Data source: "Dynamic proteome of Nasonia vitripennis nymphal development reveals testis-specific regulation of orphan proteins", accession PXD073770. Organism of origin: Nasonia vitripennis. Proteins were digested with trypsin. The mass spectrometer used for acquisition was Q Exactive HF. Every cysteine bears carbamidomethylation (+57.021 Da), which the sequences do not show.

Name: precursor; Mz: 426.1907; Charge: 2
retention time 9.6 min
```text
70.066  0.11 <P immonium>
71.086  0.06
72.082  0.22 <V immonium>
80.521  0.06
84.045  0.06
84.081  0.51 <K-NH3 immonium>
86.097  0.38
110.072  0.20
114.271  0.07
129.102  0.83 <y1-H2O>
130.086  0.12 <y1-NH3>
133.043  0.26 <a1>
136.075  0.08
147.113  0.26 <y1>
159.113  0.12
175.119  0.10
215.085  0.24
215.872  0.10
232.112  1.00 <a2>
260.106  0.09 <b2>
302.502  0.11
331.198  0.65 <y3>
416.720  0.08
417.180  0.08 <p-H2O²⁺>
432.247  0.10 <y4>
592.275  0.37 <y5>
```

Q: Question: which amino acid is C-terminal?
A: Lysine [K].

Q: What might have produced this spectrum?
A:
#1 CVCTPSK 98%

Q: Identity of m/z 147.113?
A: The peak at m/z 147.113 is the ion y1, which here means the last residue (K), charge 1+.

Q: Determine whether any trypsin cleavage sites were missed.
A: It has none.

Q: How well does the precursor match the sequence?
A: The calculated value is m/z 426.1911, and the resulting error is -1.0 ppm.

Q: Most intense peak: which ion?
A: m/z 232.112, ion a2, the first 2 residues (CV), charge 1+, minus CO.